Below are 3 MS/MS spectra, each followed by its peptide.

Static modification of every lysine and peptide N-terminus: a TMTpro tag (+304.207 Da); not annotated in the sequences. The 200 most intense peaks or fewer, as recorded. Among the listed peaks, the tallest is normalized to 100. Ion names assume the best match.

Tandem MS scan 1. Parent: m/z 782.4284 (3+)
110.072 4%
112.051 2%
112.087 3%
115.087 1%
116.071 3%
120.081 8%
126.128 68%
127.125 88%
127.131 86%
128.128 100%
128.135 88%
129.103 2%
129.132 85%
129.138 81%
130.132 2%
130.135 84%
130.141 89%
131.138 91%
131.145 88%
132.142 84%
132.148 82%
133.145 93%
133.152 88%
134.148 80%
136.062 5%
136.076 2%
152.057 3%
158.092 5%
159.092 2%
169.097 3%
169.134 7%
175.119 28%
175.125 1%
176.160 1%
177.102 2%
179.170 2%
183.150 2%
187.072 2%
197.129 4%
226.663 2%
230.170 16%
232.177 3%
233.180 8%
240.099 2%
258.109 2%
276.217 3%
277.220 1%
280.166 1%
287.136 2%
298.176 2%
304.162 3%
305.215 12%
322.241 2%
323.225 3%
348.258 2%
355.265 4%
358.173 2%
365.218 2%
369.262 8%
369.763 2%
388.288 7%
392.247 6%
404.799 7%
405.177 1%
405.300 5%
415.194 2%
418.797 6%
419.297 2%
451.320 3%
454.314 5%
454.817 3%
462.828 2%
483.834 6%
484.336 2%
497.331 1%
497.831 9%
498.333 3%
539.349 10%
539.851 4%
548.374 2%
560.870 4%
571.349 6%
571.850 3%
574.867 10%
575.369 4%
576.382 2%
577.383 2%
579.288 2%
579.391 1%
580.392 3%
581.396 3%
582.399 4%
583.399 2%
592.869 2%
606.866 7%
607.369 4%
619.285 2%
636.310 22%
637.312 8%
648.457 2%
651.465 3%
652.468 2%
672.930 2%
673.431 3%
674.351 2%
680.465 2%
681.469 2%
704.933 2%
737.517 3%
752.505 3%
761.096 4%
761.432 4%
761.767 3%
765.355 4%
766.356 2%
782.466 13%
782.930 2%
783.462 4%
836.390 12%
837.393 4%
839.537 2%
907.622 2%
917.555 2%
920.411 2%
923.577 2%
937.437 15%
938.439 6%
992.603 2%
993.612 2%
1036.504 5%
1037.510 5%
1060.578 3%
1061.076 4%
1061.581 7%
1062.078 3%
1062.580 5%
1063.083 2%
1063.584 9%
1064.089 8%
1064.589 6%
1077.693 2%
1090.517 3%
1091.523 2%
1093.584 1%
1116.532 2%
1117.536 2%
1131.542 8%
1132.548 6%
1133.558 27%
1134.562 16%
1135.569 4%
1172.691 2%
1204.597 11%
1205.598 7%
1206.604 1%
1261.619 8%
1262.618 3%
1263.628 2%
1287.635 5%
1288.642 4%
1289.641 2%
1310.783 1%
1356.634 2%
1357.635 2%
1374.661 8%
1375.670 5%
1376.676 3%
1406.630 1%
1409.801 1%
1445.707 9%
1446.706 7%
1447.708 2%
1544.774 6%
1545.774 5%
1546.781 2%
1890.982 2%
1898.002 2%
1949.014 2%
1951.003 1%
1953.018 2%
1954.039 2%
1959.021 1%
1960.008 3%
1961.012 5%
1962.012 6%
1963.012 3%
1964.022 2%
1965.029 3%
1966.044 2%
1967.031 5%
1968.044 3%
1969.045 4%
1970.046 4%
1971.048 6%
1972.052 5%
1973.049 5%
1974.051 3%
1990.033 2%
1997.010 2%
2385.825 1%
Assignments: 175.119 is y1 | 304.162 is y2 | 579.288 is y4 | 636.310 is y5 | 765.355 is y6 | 836.390 is y7 | 937.437 is y8 | 1036.504 is y9 | 1133.558 is y10 | 1204.597 is y11 | 737.517 is b1 | 369.262 is b1^2 | 418.797 is b2^2 | 907.622 is b3 | 454.314 is b3^2 | 497.831 is b4^2 | 571.349 is b5^2 | 606.866 is b6^2 | 704.933 is b8^2 | 158.092 is y1-NH3 | 287.136 is y2-NH3 | 415.194 is y3-NH3 | 619.285 is y5-NH3 | 920.411 is y8-NH3 | 1116.532 is y10-NH3 | 1287.635 is y12-CH4SO | 1374.661 is y13-CH4SO | 1445.707 is y14-CH4SO | 1544.774 is y15-CH4SO | 1077.693 is b5-CH4SO | 761.096 is p-CH4SO^3 | 240.099 is internal AEG-H2O | 258.109 is internal AEG | 280.166 is internal PVT-H2O | 298.176 is internal PVT | 405.177 is internal FQE | 112.087 is immonium R-NH3 | 120.081 is immonium F | 305.215 is tag ion | 126.128 is tag reporter | 127.125 is tag reporter | 127.131 is tag reporter | 128.128 is tag reporter | 128.135 is tag reporter | 129.132 is tag reporter | 129.138 is tag reporter | 130.132 is tag reporter | 130.135 is tag reporter | 130.141 is tag reporter | 131.138 is tag reporter | 131.145 is tag reporter | 132.142 is tag reporter | 132.148 is tag reporter | 133.145 is tag reporter | 133.152 is tag reporter | 134.148 is tag reporter | 369.763 is b1^2 13C | 419.297 is b2^2 13C | 454.817 is b3^2 13C | 498.333 is b4^2 13C | 571.850 is b5^2 13C | 607.369 is b6^2 13C | 637.312 is y5 13C | 761.432 is p-CH4SO^3 13C | 761.767 is p-CH4SO^3 13C2 | 766.356 is y6 13C | 837.393 is y7 13C | 938.439 is y8 13C | 1037.510 is y9 13C | 1117.536 is y10-NH3 13C | 1134.562 is y10 13C | 1135.569 is y10 13C2 | 1205.598 is y11 13C | 1206.604 is y11 13C2 | 1288.642 is y12-CH4SO 13C | 1289.641 is y12-CH4SO 13C2 | 1375.670 is y13-CH4SO 13C | 1376.676 is y13-CH4SO 13C2 | 1446.706 is y14-CH4SO 13C | 1447.708 is y14-CH4SO 13C2 | 1545.774 is y15-CH4SO 13C | 1546.781 is y15-CH4SO 13C2
Possible identities:
* KVASM[Oxidation]APVTAEGFQER 0.99

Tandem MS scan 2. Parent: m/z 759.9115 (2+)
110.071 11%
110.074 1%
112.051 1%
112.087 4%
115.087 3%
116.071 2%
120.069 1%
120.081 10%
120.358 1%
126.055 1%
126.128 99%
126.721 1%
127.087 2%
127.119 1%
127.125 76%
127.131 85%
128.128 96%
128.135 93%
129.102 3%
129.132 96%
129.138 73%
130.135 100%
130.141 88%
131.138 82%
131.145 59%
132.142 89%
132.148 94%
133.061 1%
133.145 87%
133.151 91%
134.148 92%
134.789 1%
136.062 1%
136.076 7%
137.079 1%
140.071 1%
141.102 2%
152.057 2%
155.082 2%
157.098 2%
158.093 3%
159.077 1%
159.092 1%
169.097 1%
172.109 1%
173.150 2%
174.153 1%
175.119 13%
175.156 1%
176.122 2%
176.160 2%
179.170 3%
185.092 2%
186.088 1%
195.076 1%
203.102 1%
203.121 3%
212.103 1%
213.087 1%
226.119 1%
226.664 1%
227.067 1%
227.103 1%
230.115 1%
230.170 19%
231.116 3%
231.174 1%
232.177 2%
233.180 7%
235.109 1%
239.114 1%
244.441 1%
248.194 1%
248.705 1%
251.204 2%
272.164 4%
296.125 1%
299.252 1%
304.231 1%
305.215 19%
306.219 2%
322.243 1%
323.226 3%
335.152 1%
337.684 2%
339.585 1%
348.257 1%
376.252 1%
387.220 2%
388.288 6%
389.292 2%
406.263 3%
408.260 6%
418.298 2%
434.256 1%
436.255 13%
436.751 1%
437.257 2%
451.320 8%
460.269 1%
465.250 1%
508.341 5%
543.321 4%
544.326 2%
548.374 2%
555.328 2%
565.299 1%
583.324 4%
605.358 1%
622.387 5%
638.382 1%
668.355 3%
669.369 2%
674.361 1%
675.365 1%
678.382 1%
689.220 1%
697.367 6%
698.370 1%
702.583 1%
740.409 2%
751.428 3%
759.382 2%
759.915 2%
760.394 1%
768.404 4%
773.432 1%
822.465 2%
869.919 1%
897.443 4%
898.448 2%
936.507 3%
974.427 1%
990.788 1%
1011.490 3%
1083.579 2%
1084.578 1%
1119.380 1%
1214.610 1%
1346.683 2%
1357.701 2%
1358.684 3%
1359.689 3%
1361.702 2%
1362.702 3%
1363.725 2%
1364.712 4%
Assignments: 451.320 is y1 | 508.341 is y2 | 622.387 is y3 | 751.428 is y4 | 822.465 is y5 | 936.507 is y6 | 1083.579 is y7 | 436.255 is b1 | 583.324 is b2 | 697.367 is b3 | 768.404 is b4 | 897.443 is b5 | 1011.490 is b6 | 605.358 is y3-NH3 | 408.260 is a1 | 555.328 is a2 | 669.369 is a3 | 740.409 is a4 | 759.915 is p^2 | 120.081 is immonium F | 305.215 is tag ion | 126.128 is tag reporter | 127.119 is tag reporter | 127.125 is tag reporter | 127.131 is tag reporter | 128.128 is tag reporter | 128.135 is tag reporter | 129.132 is tag reporter | 129.138 is tag reporter | 130.135 is tag reporter | 130.141 is tag reporter | 131.138 is tag reporter | 131.145 is tag reporter | 132.142 is tag reporter | 132.148 is tag reporter | 133.145 is tag reporter | 133.151 is tag reporter | 134.148 is tag reporter | 306.219 is tag ion 13C | 437.257 is b1 13C | 698.370 is b3 13C | 898.448 is b5 13C | 1084.578 is y7 13C
Possible identities:
* MFNAENGK 0.99

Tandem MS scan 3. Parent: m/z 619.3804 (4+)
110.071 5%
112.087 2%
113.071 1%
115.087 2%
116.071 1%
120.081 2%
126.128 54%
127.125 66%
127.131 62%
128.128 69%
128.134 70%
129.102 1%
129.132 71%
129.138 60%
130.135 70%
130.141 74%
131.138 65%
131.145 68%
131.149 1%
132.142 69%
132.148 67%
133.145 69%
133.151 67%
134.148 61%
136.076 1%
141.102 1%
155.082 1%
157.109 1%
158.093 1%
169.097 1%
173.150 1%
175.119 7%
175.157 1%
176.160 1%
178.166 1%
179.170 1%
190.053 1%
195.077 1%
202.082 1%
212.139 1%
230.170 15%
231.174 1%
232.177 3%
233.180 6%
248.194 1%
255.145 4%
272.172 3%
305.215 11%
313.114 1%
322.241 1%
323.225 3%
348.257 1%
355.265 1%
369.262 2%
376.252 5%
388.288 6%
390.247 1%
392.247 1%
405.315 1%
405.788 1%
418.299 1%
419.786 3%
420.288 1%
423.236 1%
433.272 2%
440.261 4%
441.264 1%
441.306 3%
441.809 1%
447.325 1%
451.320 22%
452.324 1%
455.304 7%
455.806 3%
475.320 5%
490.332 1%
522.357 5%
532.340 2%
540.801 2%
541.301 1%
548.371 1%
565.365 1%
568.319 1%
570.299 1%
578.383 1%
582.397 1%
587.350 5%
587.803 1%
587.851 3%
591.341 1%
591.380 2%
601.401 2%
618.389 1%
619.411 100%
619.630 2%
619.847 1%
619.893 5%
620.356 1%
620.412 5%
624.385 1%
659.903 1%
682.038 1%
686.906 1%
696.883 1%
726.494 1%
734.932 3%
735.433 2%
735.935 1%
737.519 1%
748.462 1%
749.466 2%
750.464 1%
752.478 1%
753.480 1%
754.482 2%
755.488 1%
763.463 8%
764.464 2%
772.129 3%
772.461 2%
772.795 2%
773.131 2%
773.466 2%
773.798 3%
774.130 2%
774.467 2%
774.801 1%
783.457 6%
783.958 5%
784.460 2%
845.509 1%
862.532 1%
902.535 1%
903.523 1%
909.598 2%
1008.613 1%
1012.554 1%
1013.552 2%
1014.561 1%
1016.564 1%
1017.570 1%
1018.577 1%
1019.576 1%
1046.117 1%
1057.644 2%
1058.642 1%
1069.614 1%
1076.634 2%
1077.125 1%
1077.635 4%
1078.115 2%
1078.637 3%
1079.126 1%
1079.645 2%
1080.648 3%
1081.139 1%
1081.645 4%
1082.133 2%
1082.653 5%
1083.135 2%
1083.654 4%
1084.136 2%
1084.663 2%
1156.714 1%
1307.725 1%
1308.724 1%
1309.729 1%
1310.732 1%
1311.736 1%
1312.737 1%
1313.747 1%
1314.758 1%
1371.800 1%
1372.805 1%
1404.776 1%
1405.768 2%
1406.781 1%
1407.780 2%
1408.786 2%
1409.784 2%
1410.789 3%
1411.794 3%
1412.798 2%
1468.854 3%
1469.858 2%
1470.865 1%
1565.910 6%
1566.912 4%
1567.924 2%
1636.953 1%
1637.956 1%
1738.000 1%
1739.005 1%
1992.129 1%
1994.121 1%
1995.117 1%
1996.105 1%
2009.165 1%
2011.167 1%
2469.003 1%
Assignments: 175.119 is y1 | 272.172 is y2 | 440.261 is y4 | 568.319 is y5 | 1057.644 is y7 | 1156.714 is y8 | 1371.800 is y11 | 1468.854 is y12 | 734.932 is y12^2 | 1565.910 is y13 | 783.457 is y13^2 | 1636.953 is y14 | 1738.000 is y15 | 737.519 is b1 | 369.262 is b1^2 | 419.786 is b2^2 | 909.598 is b3 | 455.304 is b3^2 | 624.385 is b7^2 | 659.903 is b8^2 | 157.109 is y1-H2O | 158.093 is y1-NH3 | 255.145 is y2-NH3 | 423.236 is y4-NH3 | 618.389 is internal GKQ | 112.087 is immonium R-NH3 | 305.215 is tag ion | 126.128 is tag reporter | 127.125 is tag reporter | 127.131 is tag reporter | 128.128 is tag reporter | 128.134 is tag reporter | 129.132 is tag reporter | 129.138 is tag reporter | 130.135 is tag reporter | 130.141 is tag reporter | 131.138 is tag reporter | 131.145 is tag reporter | 131.149 is tag reporter | 132.142 is tag reporter | 132.148 is tag reporter | 133.145 is tag reporter | 133.151 is tag reporter | 134.148 is tag reporter | 420.288 is b2^2 13C | 441.264 is y4 13C | 455.806 is b3^2 13C | 735.433 is y12^2 13C | 735.935 is y12^2 13C2 | 783.958 is y13^2 13C | 784.460 is y13^2 13C2 | 1058.642 is y7 13C | 1372.805 is y11 13C | 1469.858 is y12 13C | 1470.865 is y12 13C2 | 1566.912 is y13 13C | 1567.924 is y13 13C2 | 1637.956 is y14 13C | 1739.005 is y15 13C
Possible identities:
* KTAPPGSAVGKQPAPR 0.99

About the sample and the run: The sample under study is from Homo sapiens. Conditions of this sample: strain: LNCaP; material: nuclear lysate. The peptides result from digestion with trypsin. MS2 spectra: HCD, acquired on Orbitrap Exploris 480.